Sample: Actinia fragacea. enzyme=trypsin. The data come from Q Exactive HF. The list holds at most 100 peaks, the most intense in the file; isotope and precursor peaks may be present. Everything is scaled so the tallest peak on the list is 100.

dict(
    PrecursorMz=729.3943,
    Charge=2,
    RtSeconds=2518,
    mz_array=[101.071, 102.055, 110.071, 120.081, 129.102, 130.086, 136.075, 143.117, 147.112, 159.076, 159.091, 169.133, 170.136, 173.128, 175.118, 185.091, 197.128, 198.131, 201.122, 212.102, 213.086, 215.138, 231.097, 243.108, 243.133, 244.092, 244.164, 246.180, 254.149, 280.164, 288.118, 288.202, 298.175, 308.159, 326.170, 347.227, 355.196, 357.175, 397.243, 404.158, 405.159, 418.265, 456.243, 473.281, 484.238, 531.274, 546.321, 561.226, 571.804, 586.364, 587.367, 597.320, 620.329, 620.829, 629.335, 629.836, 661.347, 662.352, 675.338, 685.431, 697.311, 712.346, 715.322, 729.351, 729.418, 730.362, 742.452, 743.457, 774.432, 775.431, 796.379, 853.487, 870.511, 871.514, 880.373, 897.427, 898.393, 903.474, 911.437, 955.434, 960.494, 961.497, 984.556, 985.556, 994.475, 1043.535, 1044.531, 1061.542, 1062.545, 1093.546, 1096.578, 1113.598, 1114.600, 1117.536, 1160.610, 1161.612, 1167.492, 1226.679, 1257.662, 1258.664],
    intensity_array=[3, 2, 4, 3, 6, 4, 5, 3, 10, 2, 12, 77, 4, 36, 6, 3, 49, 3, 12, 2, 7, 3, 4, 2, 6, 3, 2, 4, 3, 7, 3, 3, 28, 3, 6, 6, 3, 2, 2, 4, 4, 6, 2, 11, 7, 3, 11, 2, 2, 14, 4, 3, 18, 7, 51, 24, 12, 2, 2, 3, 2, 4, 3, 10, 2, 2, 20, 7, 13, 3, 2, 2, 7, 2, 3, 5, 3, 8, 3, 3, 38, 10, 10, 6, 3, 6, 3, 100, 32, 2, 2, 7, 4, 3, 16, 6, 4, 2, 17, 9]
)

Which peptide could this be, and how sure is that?
  SLPVTGELDQATVK - secure

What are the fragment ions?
[(147.112, "y1"), (246.180, "y2"), (347.227, "y3"), (418.265, "y4"), (546.321, "y5"), (661.347, "y6"), (774.432, "y7"), (903.474, "y8"), (960.494, "y9"), (1061.542, "y10"), (531.274, "y10(2+)"), (1160.610, "y11"), (1257.662, "y12"), (629.335, "y12(2+)"), (201.122, "b2"), (298.175, "b3"), (397.243, "b4"), (129.102, "y1-18"), (130.086, "y1-17"), (1043.535, "y10-18"), (571.804, "y11-18(2+)"), (620.329, "y12-18(2+)"), (280.164, "b3-18"), (1093.546, "b11-18"), (173.128, "a2"), (159.076, "int. TG"), (169.133, "int. PV-28"), (197.128, "int. PV"), (215.138, "int. EL-28"), (243.133, "int. EL"), (244.092, "int. DQ"), (288.118, "int. TGE"), (355.196, "int. PVTG"), (357.175, "int. LDQ"), (484.238, "int. PVTGE"), (597.320, "int. PVTGEL"), (101.071, "Q immonium"), (102.055, "E immonium"), (170.136, "int. PV-28 M+1"), (198.131, "int. PV M+1"), (620.829, "y12-18(2+) M+1"), (629.836, "y12(2+) M+1"), (662.352, "y6 M+1"), (775.431, "y7 M+1"), (961.497, "y9 M+1"), (1044.531, "y10-18 M+1"), (1062.545, "y10 M+1"), (1161.612, "y11 M+1"), (1258.664, "y12 M+1")]